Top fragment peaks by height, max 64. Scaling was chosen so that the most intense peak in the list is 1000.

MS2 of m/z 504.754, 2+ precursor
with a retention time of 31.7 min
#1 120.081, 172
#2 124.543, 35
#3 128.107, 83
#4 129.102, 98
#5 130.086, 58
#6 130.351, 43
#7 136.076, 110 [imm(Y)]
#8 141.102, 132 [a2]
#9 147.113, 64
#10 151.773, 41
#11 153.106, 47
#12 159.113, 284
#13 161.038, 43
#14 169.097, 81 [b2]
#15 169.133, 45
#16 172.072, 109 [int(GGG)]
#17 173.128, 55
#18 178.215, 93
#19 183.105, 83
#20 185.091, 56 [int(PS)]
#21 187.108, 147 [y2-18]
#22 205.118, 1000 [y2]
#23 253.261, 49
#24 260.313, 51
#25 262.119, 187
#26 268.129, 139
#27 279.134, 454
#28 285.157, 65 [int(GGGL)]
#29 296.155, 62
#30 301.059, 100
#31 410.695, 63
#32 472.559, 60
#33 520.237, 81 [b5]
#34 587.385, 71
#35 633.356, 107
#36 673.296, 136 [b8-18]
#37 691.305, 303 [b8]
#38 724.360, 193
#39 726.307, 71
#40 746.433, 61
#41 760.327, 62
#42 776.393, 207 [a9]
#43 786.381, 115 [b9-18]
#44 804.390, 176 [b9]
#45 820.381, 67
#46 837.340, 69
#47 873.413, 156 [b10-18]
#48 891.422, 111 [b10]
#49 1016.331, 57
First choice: APSTYGGGLSV
Est. probability: 99%
Other possibilities: none close
Molecular formula: C44H69N11O16; Monoisotopic mass: 1007.4924 Da; Intensity explained: 49%; Bonds covered: 5 of 10; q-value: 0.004; Neutral mass: 1007.493 Da; Termini: one end was not made by the enzyme; Order not shown by the fragments: A1-P2, S3-Y5

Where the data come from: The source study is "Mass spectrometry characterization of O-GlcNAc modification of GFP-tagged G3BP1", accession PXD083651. Species listed for the study: Homo sapiens and Rattus norvegicus. The study asks whether O-GlcNAcylation regulates stress granule formation in cardiomyocytes through the stress granule scaffold G3BP1. EGFP-tagged human G3BP1 was expressed in rat H9c2 cardiac cells, affinity purified, and the gel band was analysed by LC-MS/MS to map O-GlcNAc sites. Sample details: strain: H9c2; material: cardiomyoblast cells, GFP-Trap eluate gel band; genotype: overexpression of human EGFP-G3BP1 (adenovirus); dose: MOI 50; time: 24 h after transduction; medium: DMEM with 10% fetal bovine serum; extract: GFP-Trap pull-down, in-gel trypsin digest; fraction: gel bands a-b (~79 kDa doublet). Digestion: trypsin. Fragmentation: HCD; instrument: Orbitrap Fusion Lumos.